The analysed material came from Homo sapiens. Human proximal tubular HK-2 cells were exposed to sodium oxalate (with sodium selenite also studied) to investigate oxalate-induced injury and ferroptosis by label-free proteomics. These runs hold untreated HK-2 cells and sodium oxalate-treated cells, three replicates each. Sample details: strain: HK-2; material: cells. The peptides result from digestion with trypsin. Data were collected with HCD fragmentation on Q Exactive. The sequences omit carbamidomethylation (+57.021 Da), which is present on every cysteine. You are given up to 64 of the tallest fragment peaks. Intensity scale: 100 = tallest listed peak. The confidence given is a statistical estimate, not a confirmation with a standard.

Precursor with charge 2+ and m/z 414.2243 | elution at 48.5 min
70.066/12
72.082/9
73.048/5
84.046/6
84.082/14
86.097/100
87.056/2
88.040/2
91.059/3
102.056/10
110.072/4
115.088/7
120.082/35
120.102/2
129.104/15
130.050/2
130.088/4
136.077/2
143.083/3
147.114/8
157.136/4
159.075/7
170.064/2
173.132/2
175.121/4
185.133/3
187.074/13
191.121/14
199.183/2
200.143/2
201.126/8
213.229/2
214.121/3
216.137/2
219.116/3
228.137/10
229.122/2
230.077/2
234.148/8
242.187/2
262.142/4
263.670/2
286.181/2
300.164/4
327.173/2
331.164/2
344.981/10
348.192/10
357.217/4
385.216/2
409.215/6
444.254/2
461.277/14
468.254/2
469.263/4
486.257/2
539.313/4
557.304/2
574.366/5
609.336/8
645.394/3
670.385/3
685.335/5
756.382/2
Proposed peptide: no reliable match
Precursor neutral mass: 826.434 Da